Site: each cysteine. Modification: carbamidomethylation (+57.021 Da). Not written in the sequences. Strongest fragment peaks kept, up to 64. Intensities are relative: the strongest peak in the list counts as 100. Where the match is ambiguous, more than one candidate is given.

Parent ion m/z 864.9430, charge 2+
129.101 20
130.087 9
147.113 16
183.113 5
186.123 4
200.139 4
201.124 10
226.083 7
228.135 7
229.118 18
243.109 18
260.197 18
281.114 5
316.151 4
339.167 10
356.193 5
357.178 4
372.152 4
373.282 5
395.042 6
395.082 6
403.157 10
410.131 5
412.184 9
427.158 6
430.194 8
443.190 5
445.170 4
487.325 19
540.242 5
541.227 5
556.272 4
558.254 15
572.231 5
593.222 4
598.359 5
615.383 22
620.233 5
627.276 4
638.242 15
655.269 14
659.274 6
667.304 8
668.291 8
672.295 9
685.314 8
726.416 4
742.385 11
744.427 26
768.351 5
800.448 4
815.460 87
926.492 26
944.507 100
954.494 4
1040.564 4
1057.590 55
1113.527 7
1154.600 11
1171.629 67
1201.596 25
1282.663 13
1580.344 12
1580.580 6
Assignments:
944.507  y8
815.460  y7
1171.629  y10
1057.590  y9
926.492  y8-H2O
744.427  y6
615.383  y5
129.101  y1-H2O
487.325  y4
260.197  y2
229.118  b2
243.109  internal NQ
147.113  y1
558.254  b5
655.269  b6-NH3
1282.663  y11-NH3
1154.600  y10-NH3
201.124  a2
339.167  internal NLE-H2O
130.087  y1-NH3
412.184  b4-H2O
672.295  b6
430.194  b4
228.135  internal NL
443.190  internal AEQN
356.193  internal QNL
540.242  b5-H2O
373.282  y3
598.359  y5-NH3
541.227  b5-NH3
768.351  b7-NH3
372.152  internal EQN
726.416  y6-H2O
316.151  b3
1040.564  y9-NH3
357.178  internal NLE
200.139  internal NL-CO
445.170  internal DSNQ
Call: LDSNQNLEAEQNILK, very strong, 99%
Modified residues: none | Elemental formula: C72H121N21O28 | Calculated monoisotopic mass: 1727.8690 Da | Error: +1.4 ppm | Explained intensity: 78% | Backbone bonds with an ion: 13 of 14 | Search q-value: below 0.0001 | Neutral mass: 1727.871 Da | Order taken from the database: L1-D2

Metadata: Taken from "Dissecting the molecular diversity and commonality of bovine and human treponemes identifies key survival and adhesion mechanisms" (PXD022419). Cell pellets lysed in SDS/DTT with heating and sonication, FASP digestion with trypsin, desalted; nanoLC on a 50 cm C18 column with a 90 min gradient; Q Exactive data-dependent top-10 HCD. The peptides result from digestion with trypsin. What were the spectra measured on? Q Exactive.